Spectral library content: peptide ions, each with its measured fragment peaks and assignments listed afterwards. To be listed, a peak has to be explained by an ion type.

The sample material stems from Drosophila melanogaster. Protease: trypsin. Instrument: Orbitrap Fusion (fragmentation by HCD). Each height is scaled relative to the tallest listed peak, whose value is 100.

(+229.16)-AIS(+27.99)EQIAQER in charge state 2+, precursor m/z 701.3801
1101.552 : 16.4 <y9>
1098.599 : 6.7 <b8>
988.468 : 25.1 <y8>
970.538 : 21.7 <b7>
899.503 : 32.8 <b6>
873.441 : 8.5 <y7>
871.507 : 9.1 <a6>
786.419 : 100.0 <b5>
758.424 : 25.3 <a5>
744.399 : 23.5 <y6>
658.360 : 36.3 <b4>
630.366 : 12.9 <a4>
616.340 : 7.7 <y5>
529.318 : 11.9 <b3>
503.257 : 14.1 <y4>
486.223 : 7.0 <int. IS(+27.99)EQ>
432.220 : 6.4 <y3>
415.193 : 7.0 <y3-NH3>
414.291 : 22.1 <b2>
386.296 : 9.6 <a2>
304.161 : 8.1 <y2>
301.207 : 44.2 <b1>
287.134 : 10.1 <y2-NH3>
273.212 : 27.4 <a1>
258.108 : 8.3 <int. EQ>
230.170 : 83.2 <whole tag>
200.103 : 9.1 <int. AQ>
175.119 : 74.7 <y1>
158.092 : 21.0 <y1-NH3>
112.087 : 10.4 <imm R-NH3>
Posterior probability: 90%

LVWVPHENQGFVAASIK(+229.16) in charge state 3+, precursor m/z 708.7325
1161.586 : 9.0 <b10 13C>
1160.584 : 7.9 <b10>
1022.633 : 4.7 <y8 13C>
1021.624 : 4.1 <y8>
964.603 : 4.4 <y7>
817.535 : 11.8 <y6>
718.465 : 47.1 <y5>
700.456 : 3.7 <y5-H2O>
663.284 : 27.7 <int. PHENQG>
647.428 : 50.2 <y4>
629.420 : 5.0 <y4-H2O>
606.262 : 9.6 <int. PHENQ>
580.796 : 3.8 <b10++>
576.391 : 68.5 <y3>
489.359 : 48.2 <y2>
478.206 : 7.1 <int. PHEN>
399.238 : 17.9 <b3>
376.275 : 100.0 <y1>
364.161 : 8.8 <int. PHE>
286.155 : 11.2 <int. VW>
267.108 : 4.6 <int. HE>
258.160 : 12.7 <int. VW-CO>
247.144 : 4.7 <int. FV>
235.118 : 32.8 <int. PH>
230.170 : 39.1 <whole tag>
230.113 : 4.0 <int. AAS>
213.160 : 21.7 <b2>
207.124 : 7.7 <int. PH-CO>
185.165 : 62.4 <a2>
171.113 : 6.2 <int. VA>
159.091 : 94.8 <imm W>
143.118 : 3.9 <int. VA-CO>
143.081 : 5.5 <int. AA>
120.081 : 65.4 <imm F>
115.087 : 6.6 <int. AA-CO>
110.071 : 19.9 <imm H>
Posterior probability: 99%

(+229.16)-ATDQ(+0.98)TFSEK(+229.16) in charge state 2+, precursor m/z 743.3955
1084.541 : 3.5 <y7>
981.476 : 4.9 <b7>
969.507 : 12.1 <y6>
953.474 : 3.5 <a7>
951.500 : 3.4 <y6-H2O>
894.443 : 5.4 <b6>
841.470 : 9.0 <y5 13C>
840.464 : 8.5 <y5>
747.372 : 11.6 <b5>
739.419 : 10.5 <y4>
729.362 : 3.9 <b5-H2O>
719.378 : 6.1 <a5>
646.326 : 13.7 <b4>
618.329 : 5.5 <a4>
592.351 : 13.4 <y3>
517.282 : 33.3 <b3>
505.318 : 9.6 <y2>
402.255 : 9.8 <b2>
376.275 : 27.7 <y1>
301.207 : 25.1 <b1>
273.212 : 11.6 <a1>
230.169 : 100.0 <whole tag>
120.081 : 3.5 <imm F>
Posterior probability: 99%

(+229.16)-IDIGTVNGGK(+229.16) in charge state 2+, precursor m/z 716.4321
1089.608 : 14.7 <y9>
1072.586 : 3.7 <y9-NH3>
1056.581 : 2.9 <b9>
974.583 : 16.6 <y8>
942.546 : 8.1 <b7>
861.499 : 21.3 <y7>
828.503 : 5.3 <b6>
804.479 : 5.0 <y6>
729.432 : 14.2 <b5>
711.421 : 3.3 <b5-H2O>
707.918 : 3.0 <p-NH3++>
707.428 : 3.6 <p-H2O++>
703.427 : 11.0 <y5>
701.439 : 9.9 <a5>
628.385 : 11.2 <b4>
604.362 : 18.9 <y4>
587.333 : 4.7 <y4-NH3>
571.364 : 10.8 <b3>
543.370 : 3.5 <a3>
490.318 : 16.5 <y3>
458.281 : 63.6 <b2>
433.297 : 10.5 <y2>
376.275 : 23.1 <y1>
343.253 : 12.3 <b1>
315.258 : 15.9 <a1>
258.144 : 7.2 <int. GTV>
230.169 : 100.0 <whole tag>
201.123 : 4.4 <int. TV>
Posterior probability: 99%